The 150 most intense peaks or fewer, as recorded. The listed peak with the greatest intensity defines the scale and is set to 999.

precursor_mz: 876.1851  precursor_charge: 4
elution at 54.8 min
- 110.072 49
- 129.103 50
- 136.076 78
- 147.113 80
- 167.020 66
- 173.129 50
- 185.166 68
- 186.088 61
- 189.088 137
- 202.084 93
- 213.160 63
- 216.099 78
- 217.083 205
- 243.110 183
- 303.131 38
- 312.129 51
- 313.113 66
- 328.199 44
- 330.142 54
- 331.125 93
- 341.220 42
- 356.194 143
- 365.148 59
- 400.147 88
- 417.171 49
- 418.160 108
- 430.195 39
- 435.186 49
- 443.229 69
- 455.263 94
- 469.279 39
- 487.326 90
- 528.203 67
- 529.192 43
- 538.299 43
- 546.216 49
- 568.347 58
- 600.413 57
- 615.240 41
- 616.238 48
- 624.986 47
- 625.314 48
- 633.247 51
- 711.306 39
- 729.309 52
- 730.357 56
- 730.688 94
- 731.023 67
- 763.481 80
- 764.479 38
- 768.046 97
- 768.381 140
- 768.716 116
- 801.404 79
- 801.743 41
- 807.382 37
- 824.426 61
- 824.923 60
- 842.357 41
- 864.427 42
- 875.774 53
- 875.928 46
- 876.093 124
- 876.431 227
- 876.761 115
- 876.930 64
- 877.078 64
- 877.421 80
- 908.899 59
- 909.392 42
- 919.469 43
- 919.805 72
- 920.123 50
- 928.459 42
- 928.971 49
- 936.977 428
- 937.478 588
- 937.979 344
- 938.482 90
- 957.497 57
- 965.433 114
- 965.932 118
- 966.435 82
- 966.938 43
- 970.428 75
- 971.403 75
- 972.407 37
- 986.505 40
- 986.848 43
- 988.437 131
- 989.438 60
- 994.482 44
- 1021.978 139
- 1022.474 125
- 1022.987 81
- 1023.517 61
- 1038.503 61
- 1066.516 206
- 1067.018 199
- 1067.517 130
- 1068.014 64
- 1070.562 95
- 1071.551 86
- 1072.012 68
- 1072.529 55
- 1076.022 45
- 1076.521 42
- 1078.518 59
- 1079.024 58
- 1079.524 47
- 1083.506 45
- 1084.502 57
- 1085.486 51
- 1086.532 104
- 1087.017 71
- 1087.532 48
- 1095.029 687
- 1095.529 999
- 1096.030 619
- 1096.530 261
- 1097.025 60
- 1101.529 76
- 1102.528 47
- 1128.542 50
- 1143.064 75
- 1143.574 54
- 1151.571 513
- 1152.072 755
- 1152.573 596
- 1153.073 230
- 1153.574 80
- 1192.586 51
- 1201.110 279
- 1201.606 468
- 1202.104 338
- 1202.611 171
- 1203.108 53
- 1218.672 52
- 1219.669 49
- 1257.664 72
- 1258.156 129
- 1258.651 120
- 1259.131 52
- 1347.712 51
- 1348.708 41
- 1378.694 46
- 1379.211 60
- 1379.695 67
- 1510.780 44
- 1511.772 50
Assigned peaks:
147.113  y1 +K
487.326  y4 +NLI
600.413  y5 +I
763.481  y6 +Y
1218.672  y10
1347.712  y11 +E
1510.780  y12 +Y
824.426  y13^2 +H
936.977  y15^2 +PQ
624.986  y15^3
994.482  y16^2 +D
1066.516  y18^2 +GS
1095.029  y19^2 +G
730.357  y19^3
1151.571  y20^2 +L
768.046  y20^3
1201.110  y21^2 +V
1257.664  y22^2 +I
1378.694  y25^2 +GGQ
919.469  y25^3
217.083  b2 +SE
331.125  b3 +N
418.160  b4 +S
546.216  b5 +Q
633.247  b6 +S
988.437  b10
1101.529  b11 +I
129.103  y1-18
928.459  y15-17^2
1086.532  y19-17^2
1143.064  y20-17^2
1192.586  y21-17^2
313.113  b3-18
400.147  b4-18
528.203  b5-18
529.192  b5-17
615.240  b6-18
729.309  b7-17
842.357  b9-18
970.428  b10-18
971.403  b10-17
1083.506  b11-18
1084.502  b11-17
189.088  a2
303.131  a3
185.166  int(IV-28)
186.088  int(GQ)
202.084  int(NS)
213.160  int(IV)
216.099  int(SQ)
243.110  int(GGQ)
312.129  int(NSQ-18)
330.142  int(NSQ)
341.220  int(QIV)
356.194  int(LGGQ)
110.072  H immonium
136.076  Y immonium
730.688  y19^3 isotope
731.023  y19^3 2nd isotope
764.479  y6 isotope
768.381  y20^3 isotope
768.716  y20^3 2nd isotope
824.923  y13^2 isotope
919.805  y25^3 isotope
937.478  y15^2 isotope
937.979  y15^2 2nd isotope
938.482  y15^2 3rd isotope
972.407  b10-17 isotope
989.438  b10 isotope
1067.018  y18^2 isotope
1067.517  y18^2 2nd isotope
1068.014  y18^2 3rd isotope
1095.529  y19^2 isotope
1096.030  y19^2 2nd isotope
1096.530  y19^2 3rd isotope
1102.528  b11 isotope
1143.574  y20-17^2 isotope
1152.072  y20^2 isotope
1152.573  y20^2 2nd isotope
1153.073  y20^2 3rd isotope
1201.606  y21^2 isotope
1202.104  y21^2 2nd isotope
1202.611  y21^2 3rd isotope
1219.669  y10 isotope
1258.156  y22^2 isotope
1258.651  y22^2 2nd isotope
1348.708  y11 isotope
1511.772  y12 isotope
Candidates:
1. SENSQSLGGQIVLGGSDPQHYEGNFHYINLIK | 99%
Molecular formula: C154H233N43O51
Calculated monoisotopic mass: 3500.6961 Da
Precursor mass error: +4.3 ppm
Matched intensity: 76%
Protein: Renin (REN, P00797)
Protein positions: 232-263
Taxon: Homo sapiens
Precursor neutral mass: 3500.711 Da
Stretches of unproven order: S1-E2, G8-Q10, G15-S16, P18-Q19, G23-H26, N29-I31

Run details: The specimen is from Homo sapiens. Precursor fragmentation: HCD.